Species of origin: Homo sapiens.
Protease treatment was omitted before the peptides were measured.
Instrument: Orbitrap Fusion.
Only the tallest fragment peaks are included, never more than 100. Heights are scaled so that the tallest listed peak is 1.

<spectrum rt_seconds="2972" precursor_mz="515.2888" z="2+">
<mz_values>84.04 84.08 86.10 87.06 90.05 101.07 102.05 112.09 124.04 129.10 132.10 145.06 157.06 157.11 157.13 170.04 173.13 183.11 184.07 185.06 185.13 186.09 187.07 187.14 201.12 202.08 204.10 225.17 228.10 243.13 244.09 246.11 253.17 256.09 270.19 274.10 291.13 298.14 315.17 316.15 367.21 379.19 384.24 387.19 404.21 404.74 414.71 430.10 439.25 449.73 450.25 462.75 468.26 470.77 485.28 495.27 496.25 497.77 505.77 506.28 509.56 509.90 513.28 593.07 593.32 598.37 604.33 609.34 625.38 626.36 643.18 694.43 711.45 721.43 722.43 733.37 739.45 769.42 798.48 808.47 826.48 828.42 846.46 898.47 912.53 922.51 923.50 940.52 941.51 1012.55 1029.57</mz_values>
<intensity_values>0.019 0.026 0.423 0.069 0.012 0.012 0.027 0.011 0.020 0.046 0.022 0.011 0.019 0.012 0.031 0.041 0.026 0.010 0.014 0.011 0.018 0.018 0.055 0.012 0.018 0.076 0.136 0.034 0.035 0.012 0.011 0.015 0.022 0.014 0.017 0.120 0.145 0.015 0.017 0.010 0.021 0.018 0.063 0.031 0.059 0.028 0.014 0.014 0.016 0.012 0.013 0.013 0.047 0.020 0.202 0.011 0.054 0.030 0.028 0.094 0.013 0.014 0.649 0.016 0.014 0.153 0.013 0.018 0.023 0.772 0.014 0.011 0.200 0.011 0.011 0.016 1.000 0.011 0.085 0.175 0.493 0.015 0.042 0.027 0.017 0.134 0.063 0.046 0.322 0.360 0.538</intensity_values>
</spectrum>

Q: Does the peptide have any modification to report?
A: No modifications to list.

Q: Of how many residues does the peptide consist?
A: 9 residues long.

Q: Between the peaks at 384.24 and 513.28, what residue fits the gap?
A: The spacing comes out at 129.04. That corresponds to glutamate (E), residue mass 129.04.

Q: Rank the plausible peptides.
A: RINEILSNA
Estimated probability: 99%

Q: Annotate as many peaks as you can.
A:
739.45,b(6)+
626.36,b(5)+
513.28,b(4)+
1029.57,parent+
826.48,b(7)+
86.10,imm(L/I)
485.28,a(4)+
711.45,a(6)+
808.47,b(7)-H2O+
598.37,a(5)+
291.13,y(3)+
204.10,y(2)+
922.51,b(8)-H2O+
274.10,y(3)-NH3+
506.28,parent-H2O++
798.48,a(7)+
202.08,internal SN
87.06,imm(N)
923.50,b(8)-NH3+
384.24,b(3)+
404.21,y(4)+
187.07,y(2)-NH3+
496.25,b(4)-NH3+
940.52,b(8)+
387.19,y(4)-NH3+
404.74,b(7)-H2O++
102.05,imm(E)
173.13,internal LS-CO
253.17,b(2)-NH3+
367.21,b(3)-NH3+
470.77,b(8)++
84.04,imm(E-H2O)
609.34,b(5)-NH3+
186.09,y(2)-H2O+
201.12,internal LS
270.19,b(2)+
315.17,internal LSN
912.53,a(8)+
184.07,internal SN-H2O
243.13,internal EI
90.05,y(1)+
721.43,b(6)-H2O+
495.27,b(4)-H2O+
244.09,internal NE
722.43,b(6)-NH3+
112.09,imm(R-NH3)
183.11,internal LS-H2O

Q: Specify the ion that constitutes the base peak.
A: The peak at m/z 739.45 is the ion b(6)+, which here means the first 6 residues (RINEIL), charge 1+.